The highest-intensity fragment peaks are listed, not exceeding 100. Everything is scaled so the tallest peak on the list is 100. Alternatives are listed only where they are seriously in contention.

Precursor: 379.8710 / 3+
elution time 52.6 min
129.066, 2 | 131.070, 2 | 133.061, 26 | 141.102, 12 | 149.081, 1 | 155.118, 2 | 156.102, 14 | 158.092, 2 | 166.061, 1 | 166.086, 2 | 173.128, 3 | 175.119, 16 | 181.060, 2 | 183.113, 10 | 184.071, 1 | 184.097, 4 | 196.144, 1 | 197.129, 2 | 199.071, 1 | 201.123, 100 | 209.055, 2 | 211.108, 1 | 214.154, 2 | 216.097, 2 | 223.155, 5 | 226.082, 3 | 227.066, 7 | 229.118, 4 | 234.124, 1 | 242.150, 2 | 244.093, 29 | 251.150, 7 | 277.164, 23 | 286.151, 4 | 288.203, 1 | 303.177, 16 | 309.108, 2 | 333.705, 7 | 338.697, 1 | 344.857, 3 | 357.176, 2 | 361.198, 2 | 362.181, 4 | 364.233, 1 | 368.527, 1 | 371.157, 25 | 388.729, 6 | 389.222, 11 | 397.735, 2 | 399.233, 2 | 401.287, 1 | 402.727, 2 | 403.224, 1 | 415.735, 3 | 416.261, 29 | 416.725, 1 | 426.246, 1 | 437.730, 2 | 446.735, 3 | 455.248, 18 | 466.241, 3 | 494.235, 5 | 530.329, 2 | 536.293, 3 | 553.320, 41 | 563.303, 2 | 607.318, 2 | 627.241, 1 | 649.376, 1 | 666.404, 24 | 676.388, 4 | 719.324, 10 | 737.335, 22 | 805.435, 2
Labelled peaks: 175.119 [y1 +R]; 303.177 [y2 +Q]; 416.261 [y3 +I]; 553.320 [y4 +H]; 277.164 [y4^2]; 666.404 [y5 +L]; 333.705 [y5^2]; 397.735 [y6^2 +Q]; 455.248 [y7^2 +D]; 229.118 [b2 +DI]; 158.092 [y1-NH3]; 286.151 [y2-NH3]; 399.233 [y3-NH3]; 536.293 [y4-NH3]; 649.376 [y5-NH3]; 389.222 [y6-NH3^2]; 446.735 [y7-NH3^2]; 211.108 [b2-H2O]; 201.123 [a2]; 214.154 [internal QL-CO]; 216.097 [internal DQ-CO]; 223.155 [internal LH-CO]; 242.150 [internal QL]; 244.093 [internal DQ]; 251.150 [internal LH]; 357.176 [internal IDQ]; 364.233 [internal LHI]; 494.235 [internal DQLH]
Match: DIDQLHIQR
Confidence: 99%
Modified residues: none
Monoisotopic mass: 1136.5938 Da
Share of listed intensity explained: 64%
Backbone bonds with an ion: 7 of 8
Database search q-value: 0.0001

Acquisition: Sampled organism(s): Marchantia polymorpha. Proteins were proteolysed with trypsin. The measurements used Orbitrap Exploris 480 as the mass spectrometer and HCD for fragmentation.